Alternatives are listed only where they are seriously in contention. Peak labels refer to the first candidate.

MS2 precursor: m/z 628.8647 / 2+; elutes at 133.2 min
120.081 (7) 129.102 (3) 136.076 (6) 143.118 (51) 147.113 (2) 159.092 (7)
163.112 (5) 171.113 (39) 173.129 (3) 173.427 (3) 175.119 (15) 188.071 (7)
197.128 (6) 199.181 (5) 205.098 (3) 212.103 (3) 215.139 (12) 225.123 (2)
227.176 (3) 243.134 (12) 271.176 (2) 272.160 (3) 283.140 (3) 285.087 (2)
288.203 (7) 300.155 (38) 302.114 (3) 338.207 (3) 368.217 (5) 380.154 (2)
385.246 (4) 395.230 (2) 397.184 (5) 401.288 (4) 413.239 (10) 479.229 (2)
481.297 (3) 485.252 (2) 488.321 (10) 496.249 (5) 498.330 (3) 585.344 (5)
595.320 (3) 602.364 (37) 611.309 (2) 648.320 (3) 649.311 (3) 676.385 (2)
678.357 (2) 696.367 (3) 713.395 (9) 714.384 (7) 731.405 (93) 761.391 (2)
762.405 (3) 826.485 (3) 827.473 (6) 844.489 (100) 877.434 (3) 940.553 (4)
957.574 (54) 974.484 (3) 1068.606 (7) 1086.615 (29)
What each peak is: 175.119 is y1; 288.203 is y2; 401.288 is y3; 488.321 is y4; 602.364 is y5; 731.405 is y6; 844.489 is y7; 957.574 is y8; 1086.615 is y9; 171.113 is b2; 300.155 is b3; 413.239 is b4; 271.176 is y2-NH3; 713.395 is y6-H2O; 714.384 is y6-NH3; 826.485 is y7-H2O; 940.553 is y8-NH3; 1068.606 is y9-H2O; 395.230 is b4-H2O; 143.118 is a2; 272.160 is a3; 385.246 is a4; 199.181 is internal LL-CO; 215.139 is internal LE-CO; 225.123 is internal LE-H2O; 227.176 is internal LL; 243.134 is internal LE
Call: GLELLENSLLR, secure
PTMs: none; Elemental formula: C55H97N15O18; Mass error: +1.0 ppm; Explained intensity: 81%; Bonds covered: 9 of 10; Protein match: Glomulin (GLMN, Q92990); Taxon: Homo sapiens

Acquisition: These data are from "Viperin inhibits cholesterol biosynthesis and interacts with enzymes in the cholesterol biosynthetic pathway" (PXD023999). The sample material stems from Homo sapiens. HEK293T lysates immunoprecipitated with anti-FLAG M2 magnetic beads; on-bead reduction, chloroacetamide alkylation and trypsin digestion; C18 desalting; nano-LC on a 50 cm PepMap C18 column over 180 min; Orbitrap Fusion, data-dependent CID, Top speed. Conditions of this sample: strain: HEK293T; material: cells; genotype: 3x-FLAG-viperin overexpression; treatment: anti-FLAG pull-down; extract: anti-FLAG immunoprecipitation. Digested with trypsin. The spectra come from Orbitrap Fusion, and fragmentation was by HCD.